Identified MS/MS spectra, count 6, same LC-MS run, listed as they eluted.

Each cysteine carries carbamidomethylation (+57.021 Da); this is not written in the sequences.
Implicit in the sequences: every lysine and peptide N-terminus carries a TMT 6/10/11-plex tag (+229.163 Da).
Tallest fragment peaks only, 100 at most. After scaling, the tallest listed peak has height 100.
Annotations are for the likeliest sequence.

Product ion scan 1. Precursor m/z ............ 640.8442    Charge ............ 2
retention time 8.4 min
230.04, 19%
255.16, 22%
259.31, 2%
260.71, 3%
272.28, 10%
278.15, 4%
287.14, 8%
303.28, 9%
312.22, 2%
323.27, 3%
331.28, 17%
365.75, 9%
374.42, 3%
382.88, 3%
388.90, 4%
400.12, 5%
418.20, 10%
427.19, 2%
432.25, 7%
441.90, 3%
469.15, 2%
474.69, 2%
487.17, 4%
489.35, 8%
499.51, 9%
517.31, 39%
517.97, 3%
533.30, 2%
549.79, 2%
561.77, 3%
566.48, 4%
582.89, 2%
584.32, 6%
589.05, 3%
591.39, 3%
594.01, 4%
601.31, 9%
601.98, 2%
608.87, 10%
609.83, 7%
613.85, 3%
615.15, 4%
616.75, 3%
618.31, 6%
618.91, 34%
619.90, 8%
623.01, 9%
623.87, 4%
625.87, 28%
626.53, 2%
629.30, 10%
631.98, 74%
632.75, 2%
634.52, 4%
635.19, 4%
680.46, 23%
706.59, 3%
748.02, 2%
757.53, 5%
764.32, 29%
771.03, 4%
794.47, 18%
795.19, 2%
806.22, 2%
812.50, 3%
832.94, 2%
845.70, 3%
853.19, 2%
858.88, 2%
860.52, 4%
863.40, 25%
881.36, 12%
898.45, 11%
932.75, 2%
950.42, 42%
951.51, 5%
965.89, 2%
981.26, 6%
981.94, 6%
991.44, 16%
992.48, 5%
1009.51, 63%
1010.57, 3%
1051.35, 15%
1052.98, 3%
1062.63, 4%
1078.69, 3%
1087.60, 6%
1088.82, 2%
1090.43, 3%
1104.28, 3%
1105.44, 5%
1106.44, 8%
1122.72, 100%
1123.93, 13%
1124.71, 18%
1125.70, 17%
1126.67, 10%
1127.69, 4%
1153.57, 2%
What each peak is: 272.28 -> y2 +PR; 487.17 -> y4 +SQ; 601.31 -> y5 +N; 764.32 -> y6 +Y; 863.40 -> y7 +V; 950.42 -> y8 +S; 331.28 -> b1 +T; 418.20 -> b2 +S; 517.31 -> b3 +V; 680.46 -> b4 +Y; 794.47 -> b5 +N; 881.36 -> b6 +S; 1009.51 -> b7 +Q; 255.16 -> y2-NH3; 991.44 -> b7-H2O; 303.28 -> a1; 489.35 -> a3; 631.98 -> p-H2O++; 951.51 -> y8 M+1; 1010.57 -> b7 M+1
Top hit: TSVYNSQPR (99%)

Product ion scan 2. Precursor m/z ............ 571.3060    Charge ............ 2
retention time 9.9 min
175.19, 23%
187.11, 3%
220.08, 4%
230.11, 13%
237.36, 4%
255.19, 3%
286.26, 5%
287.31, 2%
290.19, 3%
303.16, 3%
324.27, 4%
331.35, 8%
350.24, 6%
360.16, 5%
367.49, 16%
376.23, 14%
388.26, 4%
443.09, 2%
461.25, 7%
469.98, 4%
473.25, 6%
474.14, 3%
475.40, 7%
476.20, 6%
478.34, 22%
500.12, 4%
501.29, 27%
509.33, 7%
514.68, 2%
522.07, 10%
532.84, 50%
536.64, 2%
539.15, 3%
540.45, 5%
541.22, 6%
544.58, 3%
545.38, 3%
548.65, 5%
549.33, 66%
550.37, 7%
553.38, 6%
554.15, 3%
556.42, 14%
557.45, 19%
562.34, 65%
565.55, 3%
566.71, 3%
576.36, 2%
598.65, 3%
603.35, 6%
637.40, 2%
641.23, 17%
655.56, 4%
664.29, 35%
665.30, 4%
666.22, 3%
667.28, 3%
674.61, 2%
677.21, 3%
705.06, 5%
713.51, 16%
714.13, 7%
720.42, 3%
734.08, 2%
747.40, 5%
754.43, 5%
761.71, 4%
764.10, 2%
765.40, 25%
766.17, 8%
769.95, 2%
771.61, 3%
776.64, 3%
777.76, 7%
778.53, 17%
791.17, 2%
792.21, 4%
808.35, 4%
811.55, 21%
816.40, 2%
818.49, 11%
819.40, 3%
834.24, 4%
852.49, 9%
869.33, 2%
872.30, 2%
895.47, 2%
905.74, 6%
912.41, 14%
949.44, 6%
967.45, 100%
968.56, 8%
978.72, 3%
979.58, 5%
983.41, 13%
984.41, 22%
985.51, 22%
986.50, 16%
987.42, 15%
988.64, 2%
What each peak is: 175.19 -> y1 +R; 290.19 -> y2 +D; 478.34 -> y4 +TS; 641.23 -> y5 +Y; 754.43 -> y6 +I; 811.55 -> y7 +G; 331.35 -> b1 +T; 388.26 -> b2 +G; 501.29 -> b3 +I; 664.29 -> b4 +Y; 765.40 -> b5 +T; 852.49 -> b6 +S; 967.45 -> b7 +D; 747.40 -> b5-H2O; 949.44 -> b7-H2O; 303.16 -> a1; 473.25 -> a3; 562.34 -> p-H2O++; 665.30 -> b4 M+1; 968.56 -> b7 M+1
Top hit: TGIYTSDR (99%)

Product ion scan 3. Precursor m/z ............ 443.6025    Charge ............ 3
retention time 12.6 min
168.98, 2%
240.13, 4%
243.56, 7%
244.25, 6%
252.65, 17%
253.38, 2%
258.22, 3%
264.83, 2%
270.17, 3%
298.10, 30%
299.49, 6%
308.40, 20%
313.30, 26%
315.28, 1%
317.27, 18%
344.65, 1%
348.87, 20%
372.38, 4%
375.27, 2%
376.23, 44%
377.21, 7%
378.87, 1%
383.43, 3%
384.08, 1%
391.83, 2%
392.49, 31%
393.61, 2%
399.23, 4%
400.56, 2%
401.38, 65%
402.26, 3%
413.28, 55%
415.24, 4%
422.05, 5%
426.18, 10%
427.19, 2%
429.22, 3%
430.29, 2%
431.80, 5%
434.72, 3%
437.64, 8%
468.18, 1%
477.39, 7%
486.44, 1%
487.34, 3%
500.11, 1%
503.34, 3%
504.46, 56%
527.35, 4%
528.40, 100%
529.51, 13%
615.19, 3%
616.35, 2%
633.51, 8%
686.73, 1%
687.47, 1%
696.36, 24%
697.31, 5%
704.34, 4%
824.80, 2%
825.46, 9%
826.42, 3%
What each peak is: 376.23 -> y1 +K; 504.46 -> y2 +Q; 252.65 -> y2++; 633.51 -> y3 +E; 317.27 -> y3++; 704.34 -> y4 +A; 429.22 -> b2 +AQ; 528.40 -> b3 +V; 313.30 -> b4++ +P; 696.36 -> b5 +A; 348.87 -> b5++; 825.46 -> b6 +E; 413.28 -> b6++; 477.39 -> b7++ +Q; 487.34 -> y2-NH3; 392.49 -> y5-H2O++; 401.38 -> y5++ or a2; 437.64 -> p-H2O+++; 377.21 -> y1 M+1; 529.51 -> b3 M+1; 697.31 -> b5 M+1; 826.42 -> b6 M+1
Top hit: AQVPAEQK (99%)

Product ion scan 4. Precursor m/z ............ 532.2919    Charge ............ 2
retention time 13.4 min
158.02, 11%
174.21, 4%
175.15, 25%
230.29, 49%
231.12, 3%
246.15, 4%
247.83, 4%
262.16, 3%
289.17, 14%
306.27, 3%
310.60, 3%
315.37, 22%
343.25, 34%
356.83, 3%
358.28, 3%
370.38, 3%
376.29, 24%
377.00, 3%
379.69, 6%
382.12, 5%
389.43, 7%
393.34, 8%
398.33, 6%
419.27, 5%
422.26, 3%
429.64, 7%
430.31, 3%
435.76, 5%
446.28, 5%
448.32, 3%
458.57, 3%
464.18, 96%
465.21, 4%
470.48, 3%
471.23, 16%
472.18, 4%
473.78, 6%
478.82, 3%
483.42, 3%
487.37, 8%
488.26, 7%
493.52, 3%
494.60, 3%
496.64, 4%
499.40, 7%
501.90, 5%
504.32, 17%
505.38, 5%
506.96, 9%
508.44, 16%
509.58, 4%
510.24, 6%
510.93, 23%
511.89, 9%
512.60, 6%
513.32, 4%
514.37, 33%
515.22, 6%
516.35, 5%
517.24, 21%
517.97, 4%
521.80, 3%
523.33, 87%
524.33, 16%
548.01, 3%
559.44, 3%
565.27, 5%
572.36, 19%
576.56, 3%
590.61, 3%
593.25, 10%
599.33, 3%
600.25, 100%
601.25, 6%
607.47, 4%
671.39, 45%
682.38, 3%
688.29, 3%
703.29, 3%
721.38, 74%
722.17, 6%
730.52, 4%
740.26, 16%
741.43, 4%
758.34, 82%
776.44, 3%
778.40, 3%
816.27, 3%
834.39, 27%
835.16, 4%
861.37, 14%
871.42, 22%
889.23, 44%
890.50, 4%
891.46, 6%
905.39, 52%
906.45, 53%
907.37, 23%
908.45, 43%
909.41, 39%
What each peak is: 175.15 -> y1 +R; 306.27 -> y2 +M; 464.18 -> y4 +AS; 593.25 -> y5 +E; 721.38 -> y6 +Q; 343.25 -> b1 +L; 471.23 -> b2 +Q; 600.25 -> b3 +E; 671.39 -> b4 +A; 758.34 -> b5 +S; 889.23 -> b6 +M; 158.02 -> y1-NH3; 289.17 -> y2-NH3; 376.29 -> y3-NH3; 446.28 -> y4-H2O; 703.29 -> y6-H2O; 740.26 -> b5-H2O; 871.42 -> b6-H2O; 315.37 -> a1; 572.36 -> a3; 523.33 -> p-H2O++; 465.21 -> y4 M+1; 472.18 -> b2 M+1; 601.25 -> b3 M+1
Top hit: LQEASMR (99%)

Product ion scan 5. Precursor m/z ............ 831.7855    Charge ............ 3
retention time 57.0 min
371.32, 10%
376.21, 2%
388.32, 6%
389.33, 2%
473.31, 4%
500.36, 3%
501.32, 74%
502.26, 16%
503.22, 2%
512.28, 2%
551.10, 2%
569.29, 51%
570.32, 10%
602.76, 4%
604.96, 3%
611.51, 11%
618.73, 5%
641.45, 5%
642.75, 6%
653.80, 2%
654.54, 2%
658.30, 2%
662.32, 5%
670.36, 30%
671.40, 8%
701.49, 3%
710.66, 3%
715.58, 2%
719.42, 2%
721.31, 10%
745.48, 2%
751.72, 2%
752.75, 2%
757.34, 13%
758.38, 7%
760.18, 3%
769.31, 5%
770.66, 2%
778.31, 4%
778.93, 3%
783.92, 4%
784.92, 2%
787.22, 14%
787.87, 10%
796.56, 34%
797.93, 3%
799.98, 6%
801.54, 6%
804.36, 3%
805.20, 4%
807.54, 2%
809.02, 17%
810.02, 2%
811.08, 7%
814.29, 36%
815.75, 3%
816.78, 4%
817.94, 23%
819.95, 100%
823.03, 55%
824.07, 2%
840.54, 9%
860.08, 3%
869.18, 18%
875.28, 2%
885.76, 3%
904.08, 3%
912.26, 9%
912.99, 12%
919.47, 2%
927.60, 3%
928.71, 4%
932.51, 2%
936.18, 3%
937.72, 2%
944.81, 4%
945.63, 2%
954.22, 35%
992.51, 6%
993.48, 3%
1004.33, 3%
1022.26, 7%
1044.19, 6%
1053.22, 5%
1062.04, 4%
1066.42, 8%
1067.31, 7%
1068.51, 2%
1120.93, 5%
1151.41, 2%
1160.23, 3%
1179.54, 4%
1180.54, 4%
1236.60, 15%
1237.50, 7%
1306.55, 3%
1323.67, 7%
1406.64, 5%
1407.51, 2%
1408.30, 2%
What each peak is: 371.32 -> y3 +PVR; 569.29 -> y5 +PT; 670.36 -> y6 +T; 757.34 -> y7 +S; 814.29 -> y8 +G; 927.60 -> y9 +L; 388.32 -> b2 +SA; 501.32 -> b3 +L; 992.51 -> b8; 611.51 -> b10++ +QT; 719.42 -> b12++ +SE; 783.92 -> b13++ +E; 840.54 -> b14++ +L; 869.18 -> b15++ +G; 912.26 -> b16++ +S; 1062.04 -> b19++ +TPT; 1160.23 -> b21++ +PV; 954.22 -> b17-H2O++; 473.31 -> a3; 389.33 -> b2 M+1; 502.26 -> b3 M+1; 570.32 -> y5 M+1; 671.40 -> y6 M+1; 758.38 -> y7 M+1; 993.48 -> b8 M+1
Top hit: SALPPPSLQTSEELGSTPTPVR (99%)

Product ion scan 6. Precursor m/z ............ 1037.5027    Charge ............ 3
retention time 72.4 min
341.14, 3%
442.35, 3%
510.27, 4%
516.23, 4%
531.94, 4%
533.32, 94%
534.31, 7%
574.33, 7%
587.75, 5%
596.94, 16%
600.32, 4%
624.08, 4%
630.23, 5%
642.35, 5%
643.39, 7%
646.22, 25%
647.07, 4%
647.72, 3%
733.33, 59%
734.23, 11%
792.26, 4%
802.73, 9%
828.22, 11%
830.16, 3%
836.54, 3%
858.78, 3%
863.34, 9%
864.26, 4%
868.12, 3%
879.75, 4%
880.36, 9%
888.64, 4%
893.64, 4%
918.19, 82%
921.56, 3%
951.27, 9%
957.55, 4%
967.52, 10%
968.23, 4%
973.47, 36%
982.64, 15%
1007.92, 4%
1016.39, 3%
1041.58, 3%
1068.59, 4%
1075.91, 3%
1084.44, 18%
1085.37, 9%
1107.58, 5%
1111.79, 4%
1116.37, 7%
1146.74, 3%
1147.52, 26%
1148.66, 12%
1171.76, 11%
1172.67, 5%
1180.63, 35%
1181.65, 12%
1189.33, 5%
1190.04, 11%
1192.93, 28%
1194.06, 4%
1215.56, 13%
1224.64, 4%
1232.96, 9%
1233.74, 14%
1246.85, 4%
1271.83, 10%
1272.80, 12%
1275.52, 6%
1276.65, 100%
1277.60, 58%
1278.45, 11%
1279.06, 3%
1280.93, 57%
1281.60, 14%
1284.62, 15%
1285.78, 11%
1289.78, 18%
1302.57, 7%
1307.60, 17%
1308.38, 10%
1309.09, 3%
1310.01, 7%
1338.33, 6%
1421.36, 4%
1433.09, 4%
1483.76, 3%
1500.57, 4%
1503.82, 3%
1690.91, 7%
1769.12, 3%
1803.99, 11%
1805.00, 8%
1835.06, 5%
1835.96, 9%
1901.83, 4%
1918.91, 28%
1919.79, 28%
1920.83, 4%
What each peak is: 533.32 -> y4; 646.22 -> y5 +L; 733.33 -> y6 +S; 880.36 -> y7 +F; 967.52 -> y8 +S; 596.94 -> y10++ +PQ; 1307.60 -> y11 +D; 918.19 -> y16++; 982.64 -> y17++ +E; 792.26 -> b5; 863.34 -> b6 +A; 1147.52 -> b9 +GNL; 1276.65 -> b10 +E; 802.73 -> b13++ +PET; 1690.91 -> b14 +S; 1803.99 -> b15 +L; 1918.91 -> b16 +D; 1190.04 -> b20++; 1232.96 -> b21++ +S; 1289.78 -> b22++ +L; 1338.33 -> b23++ +P; 516.23 -> y4-NH3; 973.47 -> y17-H2O++; 1180.63 -> b20-H2O++; 1280.93 -> b22-H2O++; 534.31 -> y4 M+1; 647.07 -> y5 M+1; 734.23 -> y6 M+1; 864.26 -> b6 M+1; 1148.66 -> b9 M+1; 1277.60 -> b10 M+1; 1805.00 -> b15 M+1; 1919.79 -> b16 M+1
Top hit: AQFTDAGNLEPETSLDPQSFSLPTCR (90%)

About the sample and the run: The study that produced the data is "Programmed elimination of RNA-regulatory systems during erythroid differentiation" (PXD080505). The study covers Homo sapiens and Mus musculus. Recorded for this sample: material: sorted blood reticulocytes; method: TMT multiplexed, SPS-MS3 with FAIMS; fraction: BPRP fraction 01. The proteins underwent trypsin digestion. Dissociation method: CID. Fragments were measured at unit resolution, so match them within 0.5 m/z.